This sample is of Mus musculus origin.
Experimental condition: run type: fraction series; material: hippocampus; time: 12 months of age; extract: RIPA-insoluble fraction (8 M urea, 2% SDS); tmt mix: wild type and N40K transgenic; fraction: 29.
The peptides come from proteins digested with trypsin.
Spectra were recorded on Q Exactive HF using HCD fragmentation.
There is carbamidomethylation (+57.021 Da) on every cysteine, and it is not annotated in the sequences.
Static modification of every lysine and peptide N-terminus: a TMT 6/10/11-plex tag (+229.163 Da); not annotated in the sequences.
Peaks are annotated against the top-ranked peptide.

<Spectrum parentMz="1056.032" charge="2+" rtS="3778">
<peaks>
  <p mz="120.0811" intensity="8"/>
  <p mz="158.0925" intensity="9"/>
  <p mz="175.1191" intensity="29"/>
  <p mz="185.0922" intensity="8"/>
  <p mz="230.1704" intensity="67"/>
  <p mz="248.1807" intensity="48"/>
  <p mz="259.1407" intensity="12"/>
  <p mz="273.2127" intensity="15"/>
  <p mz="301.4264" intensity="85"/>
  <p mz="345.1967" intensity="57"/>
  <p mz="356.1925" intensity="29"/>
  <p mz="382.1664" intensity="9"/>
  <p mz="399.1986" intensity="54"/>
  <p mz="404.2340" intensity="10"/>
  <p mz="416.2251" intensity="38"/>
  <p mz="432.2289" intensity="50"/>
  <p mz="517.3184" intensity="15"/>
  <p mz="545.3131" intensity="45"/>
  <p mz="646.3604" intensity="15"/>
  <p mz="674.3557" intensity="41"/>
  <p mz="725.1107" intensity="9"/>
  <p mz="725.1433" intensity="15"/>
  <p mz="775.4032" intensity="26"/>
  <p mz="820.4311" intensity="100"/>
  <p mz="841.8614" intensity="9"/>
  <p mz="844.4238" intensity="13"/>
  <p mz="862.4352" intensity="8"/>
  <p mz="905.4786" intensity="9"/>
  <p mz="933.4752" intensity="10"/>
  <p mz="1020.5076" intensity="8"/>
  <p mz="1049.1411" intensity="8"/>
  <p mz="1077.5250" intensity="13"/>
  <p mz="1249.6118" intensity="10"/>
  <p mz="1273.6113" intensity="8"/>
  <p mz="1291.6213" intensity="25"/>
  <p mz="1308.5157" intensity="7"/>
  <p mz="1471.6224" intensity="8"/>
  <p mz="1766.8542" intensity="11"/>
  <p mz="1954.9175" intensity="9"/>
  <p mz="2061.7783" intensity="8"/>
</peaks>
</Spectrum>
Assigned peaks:
  175.1191 y1 +R
  416.2251 y4 +PSG
  820.4311 y8
  1249.6118 y13
  1766.8542 y18
  345.1967 b1 +D
  432.2289 b2 +S
  545.3131 b3 +L
  674.3557 b4 +E
  775.4032 b5 +T
  862.4352 b6 +S
  933.4752 b7 +A
  1020.5076 b8 +S
  1077.5250 b9 +G
  1291.6213 b11 +VD
  158.0925 y1-NH3
  399.1986 y4-NH3
  844.4238 b6-H2O
  1273.6113 b11-H2O
  404.2340 a2
  517.3184 a3
  646.3604 a4
  905.4786 a7
  185.0922 int PS
  120.0811 F immonium
  230.1704 whole tag
Candidate peptides:
1. DSLETSASGVDVTGFPSGR [0.99]
Modified residues: only the fixed ones | Calculated mass: 2110.0381 Da | Matched intensity: 72% | Bond coverage: 12 of 18 | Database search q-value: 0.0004 | From protein: Aggrecan core protein (Acan, Q61282) | Residues: 1153-1171